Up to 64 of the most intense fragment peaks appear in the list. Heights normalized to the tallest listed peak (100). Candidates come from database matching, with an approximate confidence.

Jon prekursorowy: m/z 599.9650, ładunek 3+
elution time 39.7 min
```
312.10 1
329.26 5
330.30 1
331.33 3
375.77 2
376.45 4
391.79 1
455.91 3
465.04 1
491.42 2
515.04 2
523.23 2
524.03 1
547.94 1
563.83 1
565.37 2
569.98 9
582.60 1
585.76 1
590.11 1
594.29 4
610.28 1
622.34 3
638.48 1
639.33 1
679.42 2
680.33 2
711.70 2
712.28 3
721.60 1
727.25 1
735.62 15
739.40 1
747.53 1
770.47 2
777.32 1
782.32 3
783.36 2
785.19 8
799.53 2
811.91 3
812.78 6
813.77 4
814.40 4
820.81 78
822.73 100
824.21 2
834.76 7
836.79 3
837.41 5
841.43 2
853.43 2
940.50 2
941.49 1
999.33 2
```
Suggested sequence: (tmtpro)-AFSC(cam)ASAC(cam)GPRPGR, 99%
Calculated monoisotopic mass: 1796.8735 Da | Error: -0.2 ppm | Cleavages seen: 4 of 13 | Precursor neutral mass: 1796.873 Da | Order not fixed by the main ion series: F2-A7, C8-R11, P12-G13
Labelled peaks: 329.26 -> y3, 376.45 -> b1, 565.37 -> y5-17, 594.29 -> precursor-18^3, 622.34 -> y6-17, 735.62 -> b11^2, 799.53 -> y7, 812.78 -> b13^2

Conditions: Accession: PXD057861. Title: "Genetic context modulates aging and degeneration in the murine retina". Sample species: Mus musculus. Experimental condition: material: retina; mixed conditions: nine mouse strains at 4, 12 and 18 months, both sexes, plus pooled carrier channel. Protein cleavage by trypsin. The fragmentation method was CID, and the measurements were made on Orbitrap Eclipse. MS2 resolution: low (0.5 m/z tolerance).